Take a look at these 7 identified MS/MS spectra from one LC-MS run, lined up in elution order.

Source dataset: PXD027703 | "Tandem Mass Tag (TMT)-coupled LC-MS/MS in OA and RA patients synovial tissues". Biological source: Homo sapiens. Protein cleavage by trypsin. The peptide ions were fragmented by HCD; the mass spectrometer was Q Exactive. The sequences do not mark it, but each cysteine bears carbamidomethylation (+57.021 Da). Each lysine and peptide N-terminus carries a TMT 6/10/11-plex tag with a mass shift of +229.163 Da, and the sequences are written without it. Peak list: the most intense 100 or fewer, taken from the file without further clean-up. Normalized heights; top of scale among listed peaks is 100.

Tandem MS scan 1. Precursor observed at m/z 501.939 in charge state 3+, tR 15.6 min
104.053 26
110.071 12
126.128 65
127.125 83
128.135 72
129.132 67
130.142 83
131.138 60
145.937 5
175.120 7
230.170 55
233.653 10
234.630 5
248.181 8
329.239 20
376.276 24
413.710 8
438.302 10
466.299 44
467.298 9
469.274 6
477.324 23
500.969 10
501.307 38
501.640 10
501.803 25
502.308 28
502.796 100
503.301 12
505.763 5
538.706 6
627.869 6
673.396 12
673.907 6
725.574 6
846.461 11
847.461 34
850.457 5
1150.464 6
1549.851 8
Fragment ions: M immonium 104.053, H immonium 110.071, tag reporter 126.128, tag reporter 127.125, tag reporter 128.135, tag reporter 129.132, tag reporter 130.142, tag reporter 131.138, tag ion 230.170, b2^2 233.653, b1 329.239, y1 376.276, b5^2 413.710, a2 438.302, b2 466.299, b2 13C 467.298, y2 477.324
Match: VHMNDNSTK (almost certain)
PTMs: only the fixed ones; Formula: C57[13C]8H108N16[15N]2O20S; Theoretical neutral mass: 1502.7917 Da; Observed mass: 1502.795 Da

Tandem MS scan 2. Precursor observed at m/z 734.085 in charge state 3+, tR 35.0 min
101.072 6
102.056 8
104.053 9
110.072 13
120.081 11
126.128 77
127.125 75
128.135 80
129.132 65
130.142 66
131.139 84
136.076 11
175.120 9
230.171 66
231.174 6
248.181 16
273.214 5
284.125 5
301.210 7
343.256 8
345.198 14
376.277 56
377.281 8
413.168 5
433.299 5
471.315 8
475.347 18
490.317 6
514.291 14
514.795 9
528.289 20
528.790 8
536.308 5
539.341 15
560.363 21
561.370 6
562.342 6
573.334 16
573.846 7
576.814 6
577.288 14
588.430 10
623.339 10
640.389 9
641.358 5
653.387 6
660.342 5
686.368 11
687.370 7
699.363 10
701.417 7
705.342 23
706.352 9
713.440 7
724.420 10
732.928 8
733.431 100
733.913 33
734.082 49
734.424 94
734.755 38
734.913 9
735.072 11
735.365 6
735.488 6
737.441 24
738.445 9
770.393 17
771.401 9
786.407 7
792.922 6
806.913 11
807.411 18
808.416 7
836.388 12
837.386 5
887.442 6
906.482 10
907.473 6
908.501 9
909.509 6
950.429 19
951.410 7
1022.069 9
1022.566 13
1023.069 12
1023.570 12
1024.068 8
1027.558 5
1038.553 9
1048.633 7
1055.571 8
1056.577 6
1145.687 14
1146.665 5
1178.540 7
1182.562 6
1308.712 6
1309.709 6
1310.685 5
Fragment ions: E immonium 102.056, F immonium 120.081, tag reporter 126.128, tag reporter 127.125, tag reporter 128.135, tag reporter 129.132, tag reporter 130.142, tag reporter 131.139, tag ion 230.171, tag ion 13C 231.174, b1 345.198, y1 376.277, y1 13C 377.281, y2 475.347, b7^2 528.289, b7^2 13C 528.790, b8^2 576.814, y3 588.430, b10-17^2 660.342, b4-17 699.363, prec^3 734.082, b12^2 806.913, b12^2 13C 807.411, b7-17 1038.553, y7 1048.633, b7 1055.571, b7 13C 1056.577, y8 1145.687
Match: DTNRPLEPPSEFIVK (almost certain)
PTMs: only the fixed ones; Formula: C94[13C]8H164N22[15N]2O29; Theoretical neutral mass: 2199.2305 Da; Observed mass: 2199.233 Da

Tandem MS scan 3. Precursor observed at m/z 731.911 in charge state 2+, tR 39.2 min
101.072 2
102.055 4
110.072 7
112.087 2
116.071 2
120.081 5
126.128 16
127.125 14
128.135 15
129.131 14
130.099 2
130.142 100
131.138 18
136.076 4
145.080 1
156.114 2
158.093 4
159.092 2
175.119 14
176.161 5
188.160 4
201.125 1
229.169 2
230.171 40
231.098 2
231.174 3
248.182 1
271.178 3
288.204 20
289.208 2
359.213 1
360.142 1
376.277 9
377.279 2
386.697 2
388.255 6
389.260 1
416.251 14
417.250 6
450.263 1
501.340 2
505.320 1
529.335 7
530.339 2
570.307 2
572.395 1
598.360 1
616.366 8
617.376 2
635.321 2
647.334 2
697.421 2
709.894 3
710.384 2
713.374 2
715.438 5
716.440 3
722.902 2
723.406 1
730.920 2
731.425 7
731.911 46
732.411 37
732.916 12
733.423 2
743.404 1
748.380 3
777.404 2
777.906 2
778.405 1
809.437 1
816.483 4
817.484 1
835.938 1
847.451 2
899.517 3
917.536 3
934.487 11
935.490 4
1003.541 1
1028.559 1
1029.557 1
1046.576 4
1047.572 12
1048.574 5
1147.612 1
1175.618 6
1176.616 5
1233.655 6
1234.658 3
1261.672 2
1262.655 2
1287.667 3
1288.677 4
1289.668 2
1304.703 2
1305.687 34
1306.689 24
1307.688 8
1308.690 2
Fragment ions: E immonium 102.055, R-17 immonium 112.087, tag reporter 126.128, tag reporter 127.125, tag reporter 128.135, tag reporter 129.131, tag reporter 130.142, tag reporter 131.138, y1-17 158.093, W immonium 159.092, y1 175.119, internal-IS 201.125, tag ion 230.171, internal-TE 231.098, tag ion 13C 231.174, y2-17 271.178, y2 288.204, y2 13C 289.208, internal-TEE 360.142, a1 388.255, a1 13C 389.260, b1 416.251, b1 13C 417.250, a2 501.340, b2 529.335, b2 13C 530.339, b3-18 598.360, b3 616.366, y5 647.334, b4-18 697.421, b4 715.438, b4 13C 716.440, prec-18^2 722.902, prec-18^2 13C 723.406, prec^2 731.911, prec^2 13C 732.411, prec^2 13C2 732.916, prec^2 13C3 733.423, y6 748.380, b5 816.483, b5 13C 817.484, y7 847.451, b6-18 899.517, b6 917.536, y8 934.487, y8 13C 935.490, b7-18 1028.559, y9-18 1029.557, b7 1046.576, y9 1047.572, y9 13C 1048.574, b8 1175.618, b8 13C 1176.616
Match: WISVTTEEIR (almost certain)
PTMs: only the fixed ones; Formula: C63[13C]4H108N15[15N]O20; Theoretical neutral mass: 1461.8030 Da; Observed mass: 1461.807 Da

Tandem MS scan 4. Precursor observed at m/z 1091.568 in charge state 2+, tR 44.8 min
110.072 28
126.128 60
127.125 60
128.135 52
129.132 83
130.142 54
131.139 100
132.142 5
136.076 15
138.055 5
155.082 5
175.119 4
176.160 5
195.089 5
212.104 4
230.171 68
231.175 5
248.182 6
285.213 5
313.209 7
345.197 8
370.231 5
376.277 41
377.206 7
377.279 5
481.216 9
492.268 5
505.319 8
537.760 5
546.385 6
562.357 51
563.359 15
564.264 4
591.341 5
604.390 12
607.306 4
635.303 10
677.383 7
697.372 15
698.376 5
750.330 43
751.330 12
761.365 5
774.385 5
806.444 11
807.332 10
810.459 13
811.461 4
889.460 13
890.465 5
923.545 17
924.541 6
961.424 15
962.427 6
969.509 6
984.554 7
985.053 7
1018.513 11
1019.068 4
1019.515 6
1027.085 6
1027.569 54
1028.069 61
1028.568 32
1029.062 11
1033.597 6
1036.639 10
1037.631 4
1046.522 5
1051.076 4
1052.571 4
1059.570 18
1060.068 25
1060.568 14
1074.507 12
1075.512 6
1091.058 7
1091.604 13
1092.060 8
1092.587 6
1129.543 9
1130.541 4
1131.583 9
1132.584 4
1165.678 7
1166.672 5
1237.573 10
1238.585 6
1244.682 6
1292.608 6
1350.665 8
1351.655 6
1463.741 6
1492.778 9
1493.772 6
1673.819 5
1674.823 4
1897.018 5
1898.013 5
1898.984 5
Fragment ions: tag reporter 126.128, tag reporter 127.125, tag reporter 128.135, tag reporter 129.132, tag reporter 130.142, tag reporter 131.139, tag reporter 13C 132.142, tag ion 230.171, tag ion 13C 231.175, b2-64 370.231, y1 376.277, b1 377.206, y1 13C 377.279, y2 562.357, y2 13C 563.359, y3 677.383, b5-64 697.372, b5-64 13C 698.376, b5 761.365, b6-64 810.459, b6-64 13C 811.461, y5-64 889.460, y5-64 13C 890.465, b7-64 923.545, b7-64 13C 924.541, b7-18 969.509, prec-64^2 1059.570, prec-64^2 13C 1060.068, prec-64^2 13C2 1060.568, y7-64 1131.583, y7-64 13C 1132.584, y8-64 1244.682
Match: M[+15.9949]GPTELLIEM[+15.9949]EDWK (almost certain)
PTMs: oxidation on M1 and oxidation on M10; Formula: C91[13C]8H158N18[15N]2O30S2; Theoretical neutral mass: 2181.1103 Da; Observed mass: 2181.121 Da

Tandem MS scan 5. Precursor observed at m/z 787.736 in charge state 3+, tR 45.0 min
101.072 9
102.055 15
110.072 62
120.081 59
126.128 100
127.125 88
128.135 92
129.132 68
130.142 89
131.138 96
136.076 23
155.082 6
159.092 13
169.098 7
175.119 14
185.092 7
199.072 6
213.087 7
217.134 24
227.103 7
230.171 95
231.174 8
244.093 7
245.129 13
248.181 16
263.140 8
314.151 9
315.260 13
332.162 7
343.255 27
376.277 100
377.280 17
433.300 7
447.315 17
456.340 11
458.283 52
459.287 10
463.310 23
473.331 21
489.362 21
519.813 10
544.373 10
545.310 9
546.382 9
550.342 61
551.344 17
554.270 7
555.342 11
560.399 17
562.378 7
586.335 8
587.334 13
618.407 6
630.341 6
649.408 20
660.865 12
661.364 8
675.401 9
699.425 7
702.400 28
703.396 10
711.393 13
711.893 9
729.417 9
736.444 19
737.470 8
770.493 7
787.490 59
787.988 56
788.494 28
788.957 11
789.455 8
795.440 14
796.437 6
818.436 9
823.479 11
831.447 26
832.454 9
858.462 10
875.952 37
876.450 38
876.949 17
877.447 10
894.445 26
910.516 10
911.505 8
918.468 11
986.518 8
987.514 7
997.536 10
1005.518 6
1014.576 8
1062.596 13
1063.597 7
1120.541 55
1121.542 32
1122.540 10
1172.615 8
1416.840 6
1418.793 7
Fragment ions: E immonium 102.055, F immonium 120.081, tag reporter 126.128, tag reporter 127.125, tag reporter 128.135, tag reporter 129.132, tag reporter 130.142, tag reporter 131.138, tag ion 230.171, tag ion 13C 231.174, internal-PFS-18 314.151, a1 315.260, internal-PFS 332.162, b1 343.255, y1 376.277, y1 13C 377.280, b2 458.283, b2 13C 459.287, y2 463.310, y3 550.342, y3 13C 551.344, b3 555.342, y4 649.408, b4 702.400, y5 736.444, y6 823.479, b5 831.447, b5 13C 832.454, y7 910.516, b6 918.468, y8 997.536, b7 1005.518, b8 1120.541, b8 13C 1121.542, b8 13C2 1122.540
Match: LDPFESSDPFSSSSVSSK (almost certain)
PTMs: only the fixed ones; Formula: C98[13C]8H163N21[15N]2O37; Theoretical neutral mass: 2360.1789 Da; Observed mass: 2360.186 Da

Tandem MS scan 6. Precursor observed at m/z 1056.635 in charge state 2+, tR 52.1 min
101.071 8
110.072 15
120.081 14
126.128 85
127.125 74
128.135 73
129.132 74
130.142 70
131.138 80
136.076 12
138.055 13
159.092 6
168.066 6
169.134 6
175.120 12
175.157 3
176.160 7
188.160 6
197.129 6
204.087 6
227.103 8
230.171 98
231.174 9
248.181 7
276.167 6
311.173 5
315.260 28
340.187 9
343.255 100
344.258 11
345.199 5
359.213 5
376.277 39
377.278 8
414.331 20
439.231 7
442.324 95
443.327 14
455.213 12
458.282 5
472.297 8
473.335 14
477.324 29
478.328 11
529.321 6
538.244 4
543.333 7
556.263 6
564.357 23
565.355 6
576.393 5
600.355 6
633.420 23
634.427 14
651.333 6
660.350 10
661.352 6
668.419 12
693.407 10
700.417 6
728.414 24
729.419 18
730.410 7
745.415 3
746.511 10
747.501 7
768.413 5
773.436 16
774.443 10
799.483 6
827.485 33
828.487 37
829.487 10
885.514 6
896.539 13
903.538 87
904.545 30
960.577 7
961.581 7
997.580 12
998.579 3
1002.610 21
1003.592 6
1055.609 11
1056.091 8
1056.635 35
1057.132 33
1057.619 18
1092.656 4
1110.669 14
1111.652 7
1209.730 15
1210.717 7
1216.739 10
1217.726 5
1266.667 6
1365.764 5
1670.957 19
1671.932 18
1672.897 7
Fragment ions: tag reporter 126.128, tag reporter 127.125, tag reporter 128.135, tag reporter 129.132, tag reporter 130.142, tag reporter 131.138, internal-VP-28 169.134, internal-VP 197.129, internal-PE 227.103, tag ion 230.171, tag ion 13C 231.174, a1 315.260, internal-PEL 340.187, b1 343.255, b1 13C 344.258, y1 376.277, y1 13C 377.278, a2 414.331, b2 442.324, b2 13C 443.327, internal-PELD 455.213, y2 477.324, y2 13C 478.328, internal-PELDT 556.263, y3 564.357, y3 13C 565.355, y9-17^2 600.355, b4 668.419, y4 693.407, y14^2 885.514, b6 896.539, y6 903.538, y6 13C 904.545, b7 997.580, b7 13C 998.579, y7 1002.610, prec^2 1056.635, prec^2 13C 1057.132, b8-18 1092.656, b8 1110.669, b9 1209.730, y9 1216.739, y13 1670.957
Match: LVPELDTIVPLESTK (almost certain)
PTMs: only the fixed ones; Formula: C91[13C]8H168N18[15N]2O29; Theoretical neutral mass: 2111.2495 Da; Observed mass: 2111.255 Da

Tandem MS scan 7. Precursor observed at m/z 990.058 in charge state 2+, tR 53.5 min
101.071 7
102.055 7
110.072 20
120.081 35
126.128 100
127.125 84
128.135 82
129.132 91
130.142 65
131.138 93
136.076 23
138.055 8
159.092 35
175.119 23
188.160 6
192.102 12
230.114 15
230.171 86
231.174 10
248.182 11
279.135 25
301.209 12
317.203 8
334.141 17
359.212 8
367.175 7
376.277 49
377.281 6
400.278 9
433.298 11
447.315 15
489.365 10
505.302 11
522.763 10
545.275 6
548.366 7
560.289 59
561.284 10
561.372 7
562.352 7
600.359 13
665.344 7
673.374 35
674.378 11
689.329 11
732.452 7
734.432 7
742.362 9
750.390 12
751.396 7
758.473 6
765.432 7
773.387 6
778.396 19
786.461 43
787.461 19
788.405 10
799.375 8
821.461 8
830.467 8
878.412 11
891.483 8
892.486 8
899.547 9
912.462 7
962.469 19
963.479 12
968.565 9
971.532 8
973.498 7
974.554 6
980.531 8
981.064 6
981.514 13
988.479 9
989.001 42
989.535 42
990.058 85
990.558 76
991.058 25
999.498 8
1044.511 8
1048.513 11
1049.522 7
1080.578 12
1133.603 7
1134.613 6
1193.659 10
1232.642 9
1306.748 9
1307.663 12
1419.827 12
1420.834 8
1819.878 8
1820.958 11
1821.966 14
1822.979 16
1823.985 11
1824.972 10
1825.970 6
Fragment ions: Q immonium 101.071, E immonium 102.055, tag reporter 126.128, tag reporter 127.125, tag reporter 128.135, tag reporter 129.132, tag reporter 130.142, tag reporter 131.138, Y immonium 136.076, y1 175.119, tag ion 230.171, tag ion 13C 231.174, b1 317.203, b3 560.289, b4 673.374, b4 13C 674.378, y6 765.432, b5 786.461, b5 13C 787.461, b6 899.547, b7-18 968.565, prec-18^2 981.064, prec^2 990.058, prec^2 13C 990.558, prec^2 13C2 991.058, y9 1080.578, y10 1193.659, y11 1306.748, y12 1419.827, y12 13C 1420.834
Match: SQDILLSVENTVIYR (almost certain)
PTMs: only the fixed ones; Formula: C85[13C]4H148N21[15N]O28; Theoretical neutral mass: 1978.0938 Da; Observed mass: 1978.101 Da